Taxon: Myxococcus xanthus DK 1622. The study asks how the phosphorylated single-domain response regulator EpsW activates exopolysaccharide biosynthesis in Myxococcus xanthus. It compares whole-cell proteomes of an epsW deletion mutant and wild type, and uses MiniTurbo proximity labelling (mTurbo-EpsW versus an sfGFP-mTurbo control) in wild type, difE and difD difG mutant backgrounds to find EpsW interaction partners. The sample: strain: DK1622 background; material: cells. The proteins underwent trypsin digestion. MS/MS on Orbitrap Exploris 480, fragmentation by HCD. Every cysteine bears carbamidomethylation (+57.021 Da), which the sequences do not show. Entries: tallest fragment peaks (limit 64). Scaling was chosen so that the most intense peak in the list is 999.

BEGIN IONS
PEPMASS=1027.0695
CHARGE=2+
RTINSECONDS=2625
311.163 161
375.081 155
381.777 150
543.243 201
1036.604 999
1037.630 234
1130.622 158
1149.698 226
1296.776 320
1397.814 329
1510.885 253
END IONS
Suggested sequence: LDGEQLTFLPLAEAIGLPR
Assignment confidence: 90%
Runners-up: none in contention
Formula: C94H153N23O28; Monoisotopic mass: 2052.1255 Da; Explained intensity: 73%; Bond coverage: 5 of 18; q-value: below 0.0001; Organism: Myxococcus xanthus
Explained peaks: y10 1036.60, y11 1149.70, y12 1296.78, y13 1397.81, y14 1510.89, b5 543.24